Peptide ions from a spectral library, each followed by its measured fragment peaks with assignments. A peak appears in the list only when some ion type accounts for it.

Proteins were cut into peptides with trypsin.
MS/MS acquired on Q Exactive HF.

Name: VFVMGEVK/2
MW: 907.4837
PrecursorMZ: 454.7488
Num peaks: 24
102.055 25 immonium E
104.053 37 immonium M
120.080 999 immonium F
129.102 225 y1-H2O
130.086 78 y1-NH3
147.112 140 y1
187.070 54 GE internal
189.069 35 MG internal
203.120 74 VM-CO internal
219.148 749 a2
228.171 27 y2-H2O
231.115 70 VM internal
246.180 228 y2
247.143 321 b2
286.139 63 GEV internal
288.136 45 VMG internal
318.110 173 MGE internal
357.211 40 y3-H2O
375.224 29 y3
417.179 169 VMGE internal
432.244 194 y4
563.284 320 y5
662.352 466 y6
809.420 158 y7
Confidence in the match: 0.99